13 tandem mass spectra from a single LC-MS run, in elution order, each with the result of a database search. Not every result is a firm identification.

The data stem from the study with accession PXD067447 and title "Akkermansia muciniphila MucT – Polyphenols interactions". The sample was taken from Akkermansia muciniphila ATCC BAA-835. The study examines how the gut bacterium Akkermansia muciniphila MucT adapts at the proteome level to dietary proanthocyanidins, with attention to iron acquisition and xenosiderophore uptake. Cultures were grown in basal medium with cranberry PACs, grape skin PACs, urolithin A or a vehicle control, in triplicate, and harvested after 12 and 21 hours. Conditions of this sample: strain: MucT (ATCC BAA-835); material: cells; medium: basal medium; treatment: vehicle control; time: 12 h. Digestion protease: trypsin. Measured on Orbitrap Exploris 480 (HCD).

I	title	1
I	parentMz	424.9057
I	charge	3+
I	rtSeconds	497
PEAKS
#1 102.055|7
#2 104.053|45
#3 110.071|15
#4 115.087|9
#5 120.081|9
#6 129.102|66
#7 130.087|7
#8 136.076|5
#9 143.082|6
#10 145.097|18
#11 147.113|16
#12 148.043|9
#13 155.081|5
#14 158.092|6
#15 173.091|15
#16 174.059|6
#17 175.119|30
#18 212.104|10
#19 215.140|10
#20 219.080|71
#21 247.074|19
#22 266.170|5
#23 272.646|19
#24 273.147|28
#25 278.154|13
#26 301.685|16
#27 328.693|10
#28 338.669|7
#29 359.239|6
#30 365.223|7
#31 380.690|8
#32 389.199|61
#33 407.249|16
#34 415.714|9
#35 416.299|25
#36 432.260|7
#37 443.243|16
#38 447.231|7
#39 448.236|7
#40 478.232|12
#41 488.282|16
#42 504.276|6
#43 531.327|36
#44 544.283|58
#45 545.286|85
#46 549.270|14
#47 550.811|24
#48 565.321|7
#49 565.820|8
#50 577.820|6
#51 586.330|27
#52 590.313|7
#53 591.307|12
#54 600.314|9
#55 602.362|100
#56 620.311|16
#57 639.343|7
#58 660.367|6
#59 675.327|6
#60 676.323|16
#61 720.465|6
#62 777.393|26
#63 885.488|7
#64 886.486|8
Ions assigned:
175.119  y1 +R
359.239  y3 +LA
488.282  y4 +E
550.811  y10^2
586.330  y11^2 +A
173.091  b2 +TA
600.314  b6
158.092  y1-NH3
328.693  y6-NH3^2
577.820  y11-NH3^2
155.081  b2-H2O
212.104  b3-H2O
145.097  a2
102.055  imm(E)
Peptide: TAGRVN[+0.9840]GKELAR (prob. 95%)
Explained intensity: 16% | Source protein: GatB/YqeY domain protein (Amuc_0067, B2ULC3) | Residues: 140-151 | Taxon: Akkermansia muciniphila | Neutral mass: 1271.695 Da

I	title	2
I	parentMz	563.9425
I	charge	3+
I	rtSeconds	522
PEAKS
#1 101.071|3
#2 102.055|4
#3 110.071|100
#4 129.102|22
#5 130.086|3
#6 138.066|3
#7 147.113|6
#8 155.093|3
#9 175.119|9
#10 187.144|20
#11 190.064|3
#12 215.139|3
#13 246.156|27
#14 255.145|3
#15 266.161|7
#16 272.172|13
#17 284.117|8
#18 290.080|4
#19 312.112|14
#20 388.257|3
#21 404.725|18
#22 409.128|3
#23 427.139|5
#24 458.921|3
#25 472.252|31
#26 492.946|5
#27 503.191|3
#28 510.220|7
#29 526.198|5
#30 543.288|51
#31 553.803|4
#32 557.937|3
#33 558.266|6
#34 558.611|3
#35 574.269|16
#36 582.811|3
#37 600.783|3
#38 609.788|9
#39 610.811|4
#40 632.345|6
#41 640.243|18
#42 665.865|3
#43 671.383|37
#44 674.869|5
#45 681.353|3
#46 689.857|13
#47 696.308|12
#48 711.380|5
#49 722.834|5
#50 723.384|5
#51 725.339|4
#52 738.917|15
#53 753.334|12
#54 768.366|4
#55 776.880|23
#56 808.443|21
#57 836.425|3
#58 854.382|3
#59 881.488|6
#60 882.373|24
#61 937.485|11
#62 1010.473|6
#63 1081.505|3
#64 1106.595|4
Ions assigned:
175.119  y1 +R
246.156  y2 +A
472.252  y4 +PE
543.288  y5 +A
671.383  y6 +K
808.443  y7 +H
404.725  y7^2
937.485  y8 +E
582.811  y10^2 +NI
632.345  y11^2 +V
689.857  y12^2 +D
776.880  y13^2 +C[+71.0371]
312.112  b2 +HC[+71.0371]
427.139  b3 +D
753.334  b6 +VNI
882.373  b7 +E
510.220  b8^2 +H
574.269  b9^2 +K
609.788  b10^2 +A
722.834  b12^2 +PE
768.366  y13-NH3^2
409.128  b3-H2O
600.783  b10-H2O^2
284.117  a2
725.339  a6
854.382  a7
557.937  prec-H2O^3
558.266  prec-NH3^3
266.161  int HK
290.080  int C[+71.0371]D
503.191  int C[+71.0371]DVN
102.055  imm(E)
110.071  imm(H)
Peptide: HC[+71.0371]DVNIEHKAPEAR (prob. 90%)
Explained intensity: 71% | Source protein: Iron-sulfur cluster carrier protein (Amuc_2037, B2UP76) | Residues: 78-91 | Taxon: Akkermansia muciniphila | Neutral mass: 1688.806 Da

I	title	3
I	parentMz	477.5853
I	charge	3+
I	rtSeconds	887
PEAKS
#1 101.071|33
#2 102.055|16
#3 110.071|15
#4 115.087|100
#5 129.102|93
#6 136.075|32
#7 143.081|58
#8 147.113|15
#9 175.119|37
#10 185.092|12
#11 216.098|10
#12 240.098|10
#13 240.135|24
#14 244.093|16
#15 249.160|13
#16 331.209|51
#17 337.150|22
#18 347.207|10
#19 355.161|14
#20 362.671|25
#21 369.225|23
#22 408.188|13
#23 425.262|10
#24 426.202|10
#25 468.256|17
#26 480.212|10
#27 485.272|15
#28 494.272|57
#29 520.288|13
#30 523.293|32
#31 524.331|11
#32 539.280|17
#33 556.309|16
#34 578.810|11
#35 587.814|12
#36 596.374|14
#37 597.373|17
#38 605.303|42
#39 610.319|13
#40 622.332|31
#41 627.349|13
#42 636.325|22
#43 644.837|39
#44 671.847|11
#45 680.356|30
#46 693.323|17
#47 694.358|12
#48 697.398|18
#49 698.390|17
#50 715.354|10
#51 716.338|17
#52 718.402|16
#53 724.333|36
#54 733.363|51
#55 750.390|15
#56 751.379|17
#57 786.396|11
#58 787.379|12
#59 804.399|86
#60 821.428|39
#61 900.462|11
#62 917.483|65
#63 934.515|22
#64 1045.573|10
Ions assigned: none
Peptide: unknown
Neutral mass: 1429.734 Da

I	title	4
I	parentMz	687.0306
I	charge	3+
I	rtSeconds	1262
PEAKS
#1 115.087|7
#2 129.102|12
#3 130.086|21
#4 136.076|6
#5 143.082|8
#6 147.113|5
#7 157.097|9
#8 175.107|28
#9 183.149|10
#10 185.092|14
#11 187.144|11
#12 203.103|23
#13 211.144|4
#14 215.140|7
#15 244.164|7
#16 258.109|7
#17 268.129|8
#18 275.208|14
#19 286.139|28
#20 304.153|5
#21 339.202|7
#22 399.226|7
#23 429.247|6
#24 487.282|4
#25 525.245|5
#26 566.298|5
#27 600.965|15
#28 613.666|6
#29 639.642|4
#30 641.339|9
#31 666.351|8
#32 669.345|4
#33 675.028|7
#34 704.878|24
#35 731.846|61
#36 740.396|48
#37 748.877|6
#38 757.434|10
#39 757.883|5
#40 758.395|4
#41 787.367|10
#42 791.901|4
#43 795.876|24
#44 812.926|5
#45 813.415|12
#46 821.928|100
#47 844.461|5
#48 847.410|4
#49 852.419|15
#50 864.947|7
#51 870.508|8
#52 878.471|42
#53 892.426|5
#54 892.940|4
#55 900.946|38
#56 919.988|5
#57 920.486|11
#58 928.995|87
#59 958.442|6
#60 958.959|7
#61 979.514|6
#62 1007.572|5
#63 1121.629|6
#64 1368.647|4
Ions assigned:
147.113  y1 +K
275.208  y2 +K
487.282  y4 +PD
757.434  y6 +NR
870.508  y7 +I
1007.572  y8 +H
1121.629  y9 +N
704.878  y11^2 +C[+71.0371]L
740.396  y12^2 +A
821.928  y13^2 +Y
878.471  y14^2 +L
928.995  y15^2 +T
979.514  y16^2 +T
203.103  b2 +TT
304.153  b3 +T
892.940  b15^2
129.102  y1-H2O
130.086  y1-NH3
812.926  y13-H2O^2
813.415  y13-NH3^2
919.988  y15-H2O^2
920.486  y15-NH3^2
185.092  b2-H2O
286.139  b3-H2O
399.226  b4-H2O
175.107  a2
187.144  int TL-CO
215.140  int TL
136.076  imm(Y)
Peptide: TTTLYAC[+71.0371]LNHINRPDKK (prob. 75%); or another sequence or form (prob. 25%)
Neutral mass: 2058.070 Da

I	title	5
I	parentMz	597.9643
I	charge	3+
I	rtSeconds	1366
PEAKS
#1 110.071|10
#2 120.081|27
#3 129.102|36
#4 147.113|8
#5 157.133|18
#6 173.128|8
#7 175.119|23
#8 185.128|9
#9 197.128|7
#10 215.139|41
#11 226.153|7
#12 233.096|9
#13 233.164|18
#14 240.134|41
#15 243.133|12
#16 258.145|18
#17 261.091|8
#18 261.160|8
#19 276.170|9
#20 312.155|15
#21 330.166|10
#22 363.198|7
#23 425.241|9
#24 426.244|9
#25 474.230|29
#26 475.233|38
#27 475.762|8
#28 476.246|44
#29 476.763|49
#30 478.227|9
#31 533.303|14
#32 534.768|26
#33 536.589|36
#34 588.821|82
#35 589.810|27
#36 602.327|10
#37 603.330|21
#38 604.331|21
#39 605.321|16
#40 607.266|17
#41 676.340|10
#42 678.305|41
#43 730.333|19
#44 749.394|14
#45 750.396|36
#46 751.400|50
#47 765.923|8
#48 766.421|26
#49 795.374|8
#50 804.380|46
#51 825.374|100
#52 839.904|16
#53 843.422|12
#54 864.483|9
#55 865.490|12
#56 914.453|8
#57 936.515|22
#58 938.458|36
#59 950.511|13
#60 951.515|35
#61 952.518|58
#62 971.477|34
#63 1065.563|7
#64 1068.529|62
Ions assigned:
147.113  y1 +K
676.340  y7
804.380  y14^2
536.589  y14^3
839.904  y15^2 +A
185.128  b2 +IA
129.102  y1-H2O
258.145  y3-NH3
795.374  y14-H2O^2
157.133  a2
110.071  imm(H)
120.081  imm(F)
Peptide: IAPGRYC[+71.0371]FHASWGAGK (prob. 30%); or another sequence or form (prob. 70%)
Neutral mass: 1790.871 Da

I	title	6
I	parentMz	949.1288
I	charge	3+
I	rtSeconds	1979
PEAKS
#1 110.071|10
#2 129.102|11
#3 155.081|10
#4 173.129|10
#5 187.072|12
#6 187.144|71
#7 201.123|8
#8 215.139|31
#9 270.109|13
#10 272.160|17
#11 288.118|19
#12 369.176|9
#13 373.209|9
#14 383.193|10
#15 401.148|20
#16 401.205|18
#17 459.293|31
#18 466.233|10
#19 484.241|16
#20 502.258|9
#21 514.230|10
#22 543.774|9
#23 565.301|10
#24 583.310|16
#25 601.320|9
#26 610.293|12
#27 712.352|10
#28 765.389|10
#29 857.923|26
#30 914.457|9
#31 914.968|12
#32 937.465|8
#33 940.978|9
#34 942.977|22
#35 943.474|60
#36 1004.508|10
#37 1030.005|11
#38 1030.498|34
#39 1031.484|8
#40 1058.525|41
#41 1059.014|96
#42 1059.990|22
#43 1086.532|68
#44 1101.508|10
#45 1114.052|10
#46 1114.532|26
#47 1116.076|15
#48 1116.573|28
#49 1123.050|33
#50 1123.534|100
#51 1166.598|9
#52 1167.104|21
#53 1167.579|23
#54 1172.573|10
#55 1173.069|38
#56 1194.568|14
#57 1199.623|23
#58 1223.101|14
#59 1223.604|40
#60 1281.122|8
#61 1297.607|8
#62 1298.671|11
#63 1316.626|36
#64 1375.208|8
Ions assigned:
610.293  y5
1086.532  y9
543.774  y9^2
1199.623  y10 +I
1298.671  y11 +V
857.923  y15^2
914.457  y16^2 +I
942.977  y17^2 +G
1030.005  y18^2 +C[+71.0371]
1058.525  y19^2 +G
1123.050  y20^2 +E
1172.573  y21^2 +V
1223.101  y22^2 +T
215.139  b2 +TL
272.160  b3 +G
401.205  b4 +E
502.258  b5 +T
601.320  b6 +V
466.233  y8-H2O^2
1114.532  y20-NH3^2
383.193  b4-H2O
484.241  b5-H2O
583.310  b6-H2O
712.352  b7-H2O
187.144  a2
373.209  a4
173.129  int TV-CO
187.072  int GE
201.123  int TV
270.109  int GET-H2O
288.118  int GET
110.071  imm(H)
1223.604  y22^2 iso1
Peptide: TLGETVEGC[+71.0371]GIADETVIHPLENAYSR (prob. 90%)
Explained intensity: 48% | Source protein: Dihydroxy-acid dehydratase (ilvD, B2UR52) | Residues: 347-372 | Taxon: Akkermansia muciniphila | Neutral mass: 2844.365 Da

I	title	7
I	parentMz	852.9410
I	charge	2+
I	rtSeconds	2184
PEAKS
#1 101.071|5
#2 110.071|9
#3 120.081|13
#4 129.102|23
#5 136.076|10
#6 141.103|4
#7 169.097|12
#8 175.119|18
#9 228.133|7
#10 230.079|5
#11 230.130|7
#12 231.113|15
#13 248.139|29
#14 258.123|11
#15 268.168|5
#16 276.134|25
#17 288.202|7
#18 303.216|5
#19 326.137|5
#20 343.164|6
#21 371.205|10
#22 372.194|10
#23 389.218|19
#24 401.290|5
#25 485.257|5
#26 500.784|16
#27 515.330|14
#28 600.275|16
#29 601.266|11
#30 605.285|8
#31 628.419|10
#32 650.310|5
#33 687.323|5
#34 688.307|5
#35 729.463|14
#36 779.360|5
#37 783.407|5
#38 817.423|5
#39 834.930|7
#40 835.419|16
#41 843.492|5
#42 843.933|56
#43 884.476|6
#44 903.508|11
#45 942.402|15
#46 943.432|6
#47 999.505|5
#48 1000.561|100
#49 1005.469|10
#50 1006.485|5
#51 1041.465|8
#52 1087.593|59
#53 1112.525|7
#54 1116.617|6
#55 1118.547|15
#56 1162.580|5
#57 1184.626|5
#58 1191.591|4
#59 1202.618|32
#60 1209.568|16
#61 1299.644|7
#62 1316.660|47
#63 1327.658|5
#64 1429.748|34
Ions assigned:
175.119  y1 +R
288.202  y2 +L
401.290  y3 +L
515.330  y4 +N
628.419  y5 +L
729.463  y6 +T
903.508  y7 +C[+71.0371]
1000.561  y8 +P
500.784  y8^2
1087.593  y9 +S
1202.618  y10 +D
1316.660  y11 +N
1429.748  y12 +L
276.134  b2 +QF
389.218  b3 +L
1299.644  y11-NH3
258.123  b2-H2O
371.205  b3-H2O
372.194  b3-NH3
600.275  b5-H2O
601.266  b5-NH3
101.071  a1
248.139  a2
843.933  prec-H2O^2
228.133  int LN
230.079  int ND
120.081  imm(F)
Peptide: QFLNDSPC[+71.0371]TLNLLR (prob. 90%)
Explained intensity: 67% | Source protein: DNA repair protein RecN (Amuc_0877, B2UQH5) | Residues: 106-119 | Taxon: Akkermansia muciniphila | Neutral mass: 1703.867 Da

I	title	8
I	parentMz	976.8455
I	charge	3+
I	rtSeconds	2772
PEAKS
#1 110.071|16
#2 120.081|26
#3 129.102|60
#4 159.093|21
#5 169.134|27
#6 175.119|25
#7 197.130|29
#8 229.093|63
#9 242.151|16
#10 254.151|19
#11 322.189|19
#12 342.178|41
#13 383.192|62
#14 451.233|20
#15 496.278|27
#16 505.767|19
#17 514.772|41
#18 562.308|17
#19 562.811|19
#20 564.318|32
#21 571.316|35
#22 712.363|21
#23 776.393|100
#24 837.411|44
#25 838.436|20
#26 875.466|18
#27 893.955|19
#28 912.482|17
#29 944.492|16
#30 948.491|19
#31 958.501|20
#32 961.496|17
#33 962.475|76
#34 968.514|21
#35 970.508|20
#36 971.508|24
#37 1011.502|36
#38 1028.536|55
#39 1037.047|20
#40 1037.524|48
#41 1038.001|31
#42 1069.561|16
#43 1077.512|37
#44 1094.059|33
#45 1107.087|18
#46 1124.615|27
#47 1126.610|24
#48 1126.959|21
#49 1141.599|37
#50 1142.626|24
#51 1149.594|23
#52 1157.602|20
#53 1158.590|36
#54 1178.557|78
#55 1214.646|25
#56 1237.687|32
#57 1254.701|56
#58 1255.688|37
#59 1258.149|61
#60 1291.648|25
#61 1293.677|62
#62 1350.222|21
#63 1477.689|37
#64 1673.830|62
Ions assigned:
175.119  y1 +R
322.189  y2 +F
451.233  y3 +E
564.318  y4 +I
776.393  y6 +PD
962.475  y7 +W
1077.512  y8 +D
1178.557  y9 +T
1291.648  y10 +I
1477.689  y12 +GE
1673.830  y14 +PV
837.411  y14^2
893.955  y15^2 +L
242.151  b2 +QL
1028.536  b11
514.772  b11^2
1141.599  b12 +I
571.316  b12^2
1254.701  b13 +L
383.192  b4-NH3
1011.502  b11-NH3
505.767  b11-H2O^2
1124.615  b12-NH3
562.308  b12-H2O^2
562.811  b12-NH3^2
1237.687  b13-NH3
970.508  prec-H2O^3
169.134  int PV-CO
197.130  int PV
254.151  int PVG
496.278  int PVGEI
120.081  imm(F)
159.093  imm(W)
Peptide: QLGTKTGGEGVILPVGEITDWPDIEFR selected as M+1 (prob. 99%)
Explained intensity: 57% | Source protein: Hyalurononglucosaminidase (Amuc_0052, B2ULA9) | Residues: 102-128 | Taxon: Akkermansia muciniphila | Neutral mass: 2927.515 Da (M+1 peak)

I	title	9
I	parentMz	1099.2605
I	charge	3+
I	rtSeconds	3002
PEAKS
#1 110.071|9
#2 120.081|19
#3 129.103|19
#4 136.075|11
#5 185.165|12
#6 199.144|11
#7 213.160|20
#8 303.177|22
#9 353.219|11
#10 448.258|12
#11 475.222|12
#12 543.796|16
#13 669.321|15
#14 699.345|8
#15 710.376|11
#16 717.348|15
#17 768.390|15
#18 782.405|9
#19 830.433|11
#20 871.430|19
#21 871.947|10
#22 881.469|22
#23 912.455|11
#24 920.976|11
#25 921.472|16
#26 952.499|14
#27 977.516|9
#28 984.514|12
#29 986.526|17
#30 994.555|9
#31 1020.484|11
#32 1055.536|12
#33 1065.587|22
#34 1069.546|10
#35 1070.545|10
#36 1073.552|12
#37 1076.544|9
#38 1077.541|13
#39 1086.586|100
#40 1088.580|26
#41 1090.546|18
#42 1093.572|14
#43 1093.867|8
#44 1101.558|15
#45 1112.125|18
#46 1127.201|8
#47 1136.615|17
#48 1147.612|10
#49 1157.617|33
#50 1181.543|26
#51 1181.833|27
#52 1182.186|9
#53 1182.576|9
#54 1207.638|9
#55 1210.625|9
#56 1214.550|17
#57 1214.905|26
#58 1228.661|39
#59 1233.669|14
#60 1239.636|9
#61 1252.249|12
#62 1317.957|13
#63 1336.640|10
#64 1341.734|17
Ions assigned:
448.258  y4
1086.586  y10
543.796  y10^2
1157.617  y11 +A
1228.661  y12 +A
1341.734  y13 +L
475.222  b4
717.348  b6 +LE
830.433  b7 +L
1073.552  b10 +TAA
871.430  b16^2
920.976  b17^2 +V
977.516  b18^2 +L
129.103  y1-H2O
699.345  b6-H2O
984.514  b9-H2O
1055.536  b10-H2O
912.455  b17-NH3^2
353.219  int LAAP
669.321  int PEGKEQ
921.472  b17^2 iso1
Peptide: LTMELELTAAPEGKEQVLLAAPEGELLAVMK selected as M+1 (prob. 90%)
Explained intensity: 40% | Source protein: Beta-hexosaminidase Amuc_2136 (Amuc_2136, B2UPR7) | Residues: 627-657 | Taxon: Akkermansia muciniphila | Neutral mass: 3294.760 Da (M+1 peak)

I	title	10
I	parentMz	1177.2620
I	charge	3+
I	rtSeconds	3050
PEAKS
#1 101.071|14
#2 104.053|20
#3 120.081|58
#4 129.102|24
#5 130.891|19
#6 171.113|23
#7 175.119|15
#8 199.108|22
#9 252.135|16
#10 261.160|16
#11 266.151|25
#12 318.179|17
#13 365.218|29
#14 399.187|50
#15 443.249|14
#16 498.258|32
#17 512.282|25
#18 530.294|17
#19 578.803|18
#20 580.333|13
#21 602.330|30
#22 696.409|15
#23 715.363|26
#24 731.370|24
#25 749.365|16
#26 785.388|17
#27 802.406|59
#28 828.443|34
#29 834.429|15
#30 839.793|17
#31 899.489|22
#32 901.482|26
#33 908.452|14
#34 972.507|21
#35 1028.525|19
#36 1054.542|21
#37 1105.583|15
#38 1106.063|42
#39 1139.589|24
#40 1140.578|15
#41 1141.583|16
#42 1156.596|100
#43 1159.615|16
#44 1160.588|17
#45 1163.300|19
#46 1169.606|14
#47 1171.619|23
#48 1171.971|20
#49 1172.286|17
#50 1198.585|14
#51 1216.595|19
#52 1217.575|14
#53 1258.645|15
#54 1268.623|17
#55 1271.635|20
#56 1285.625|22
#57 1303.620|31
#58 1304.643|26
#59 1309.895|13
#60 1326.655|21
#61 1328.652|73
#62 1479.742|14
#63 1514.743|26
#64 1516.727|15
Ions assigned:
318.179  y3 +NGK
602.330  y6 +GNL
731.370  y7 +E
802.406  y8 +A
901.482  y9 +V
972.507  y10 +A
1156.596  y12 +PS
578.803  y12^2
1271.635  y13 +D
1328.652  y14 +G
1514.743  y15 +W
443.249  b4
715.363  b7 +SGQ
828.443  b8 +I
899.489  b9 +A
1028.525  b10 +E
1216.595  b12 +GM
1303.620  b13 +S
129.102  y1-H2O
785.388  y8-NH3
1139.589  y12-NH3
749.365  y15-NH3^2
1198.585  b12-H2O
1285.625  b13-H2O
171.113  int AV
261.160  int FL
101.071  imm(Q)
104.053  imm(M)
120.081  imm(F)
Peptide: TLVESGQIAEGMSPP[+15.9949]AVFLAWGDPSAVAEGNLNGK selected as M+1 (prob. 25%); or TLVESGQIAEGMSP[+15.9949]PAVFLAWGDPSAVAEGNLNGK selected as M+1 (prob. 25%); or TLVESGQIAEGM[+15.9949]SPPAVFLAWGDPSAVAEGNLNGK selected as M+1 (prob. 20%); or TLVESGQIAEGMSPPAVFLAW[+15.9949]GDPSAVAEGNLNGK selected as M+1 (prob. 20%)
Same sequence; the site is what is uncertain.
Source protein: Uncharacterized protein (CXT95_07790, A0A2N8ITX9) | Residues: 46-80 | Taxon: Akkermansia muciniphila | Neutral mass: 3528.764 Da (M+1 peak)

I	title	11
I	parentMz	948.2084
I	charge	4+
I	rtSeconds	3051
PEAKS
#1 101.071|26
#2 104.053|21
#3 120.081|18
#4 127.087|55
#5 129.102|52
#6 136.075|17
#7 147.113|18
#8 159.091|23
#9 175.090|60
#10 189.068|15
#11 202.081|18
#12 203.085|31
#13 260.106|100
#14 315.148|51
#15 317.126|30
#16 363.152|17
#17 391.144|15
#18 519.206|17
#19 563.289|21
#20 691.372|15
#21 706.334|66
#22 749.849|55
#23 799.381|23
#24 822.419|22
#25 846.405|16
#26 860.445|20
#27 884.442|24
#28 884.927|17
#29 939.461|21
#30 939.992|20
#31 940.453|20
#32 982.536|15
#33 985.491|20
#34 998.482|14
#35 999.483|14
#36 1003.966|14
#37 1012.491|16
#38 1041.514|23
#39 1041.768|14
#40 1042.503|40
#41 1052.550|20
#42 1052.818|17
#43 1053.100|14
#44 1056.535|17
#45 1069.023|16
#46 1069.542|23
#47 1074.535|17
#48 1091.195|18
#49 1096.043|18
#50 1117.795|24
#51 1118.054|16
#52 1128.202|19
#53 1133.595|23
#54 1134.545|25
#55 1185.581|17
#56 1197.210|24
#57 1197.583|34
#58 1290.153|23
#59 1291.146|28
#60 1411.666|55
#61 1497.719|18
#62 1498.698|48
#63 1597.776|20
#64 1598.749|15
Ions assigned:
147.113  y1 +K
563.289  y4 +C[+71.0371]IE
691.372  y5 +K
822.419  y6 +M
985.491  y7 +Y
1056.535  y8 +A
1185.581  y9 +E
1411.666  y11 +PE
706.334  y11^2
1498.698  y12 +S
749.849  y12^2
1597.776  y13 +V
799.381  y13^2
884.442  y15^2 +GI
1012.491  y17^2 +QQ
1069.023  y18^2 +L
1290.153  y21^2 +WQK
860.445  y21^3
998.482  y25^3
1091.195  y27^3 +FM
203.085  b2 +AM
260.106  b3 +G
391.144  b4 +M
519.206  b5 +Q
129.102  y1-H2O
939.461  y16-H2O^2
1003.966  y17-NH3^2
175.090  a2
363.152  a4
189.068  int MG
315.148  int WQ
317.126  int GMQ
101.071  imm(Q)
104.053  imm(M)
120.081  imm(F)
136.075  imm(Y)
159.091  imm(W)
Peptide: AMGMQFMDDAIWQKLQQGIVSPEEAYMKC[+71.0371]IEK (prob. 40%); or another sequence or form (prob. 60%)
Neutral mass: 3788.804 Da

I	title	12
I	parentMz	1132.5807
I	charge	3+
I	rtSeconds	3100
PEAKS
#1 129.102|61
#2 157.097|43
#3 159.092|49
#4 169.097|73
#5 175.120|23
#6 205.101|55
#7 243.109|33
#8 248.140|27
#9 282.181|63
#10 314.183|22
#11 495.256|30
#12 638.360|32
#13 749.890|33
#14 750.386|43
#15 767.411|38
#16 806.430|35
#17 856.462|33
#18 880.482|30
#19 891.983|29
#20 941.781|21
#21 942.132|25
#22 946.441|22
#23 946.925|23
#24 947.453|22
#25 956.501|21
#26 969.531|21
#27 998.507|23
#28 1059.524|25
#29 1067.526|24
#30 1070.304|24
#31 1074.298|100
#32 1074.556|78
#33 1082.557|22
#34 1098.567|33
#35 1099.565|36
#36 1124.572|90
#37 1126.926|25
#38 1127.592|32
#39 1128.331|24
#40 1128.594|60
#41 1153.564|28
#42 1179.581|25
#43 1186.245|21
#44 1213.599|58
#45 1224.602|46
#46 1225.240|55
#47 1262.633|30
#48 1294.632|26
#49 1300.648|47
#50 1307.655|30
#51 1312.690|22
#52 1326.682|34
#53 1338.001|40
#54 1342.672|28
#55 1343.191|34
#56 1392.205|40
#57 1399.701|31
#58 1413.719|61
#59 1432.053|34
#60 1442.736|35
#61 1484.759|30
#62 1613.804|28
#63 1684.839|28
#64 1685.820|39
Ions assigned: none
Peptide: unknown
Neutral mass: 3394.720 Da

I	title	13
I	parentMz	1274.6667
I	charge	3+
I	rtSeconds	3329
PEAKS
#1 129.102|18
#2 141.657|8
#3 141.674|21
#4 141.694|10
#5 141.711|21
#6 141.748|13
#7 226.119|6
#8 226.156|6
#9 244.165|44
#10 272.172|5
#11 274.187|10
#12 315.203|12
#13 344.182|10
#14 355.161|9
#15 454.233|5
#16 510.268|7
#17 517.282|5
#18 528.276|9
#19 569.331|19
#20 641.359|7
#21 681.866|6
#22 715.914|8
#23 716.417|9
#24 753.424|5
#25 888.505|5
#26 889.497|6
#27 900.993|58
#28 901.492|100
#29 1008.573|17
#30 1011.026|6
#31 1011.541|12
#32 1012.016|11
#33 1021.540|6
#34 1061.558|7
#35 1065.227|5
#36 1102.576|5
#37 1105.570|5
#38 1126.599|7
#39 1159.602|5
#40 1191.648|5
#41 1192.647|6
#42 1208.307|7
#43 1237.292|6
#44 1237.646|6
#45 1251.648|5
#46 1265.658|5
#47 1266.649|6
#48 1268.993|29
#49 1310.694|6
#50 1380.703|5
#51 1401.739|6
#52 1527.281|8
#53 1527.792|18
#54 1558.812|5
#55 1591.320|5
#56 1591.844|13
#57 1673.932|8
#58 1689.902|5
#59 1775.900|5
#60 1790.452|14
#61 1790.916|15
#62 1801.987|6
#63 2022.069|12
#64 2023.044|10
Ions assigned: none
Peptide: no reliable match
Neutral mass: 3820.978 Da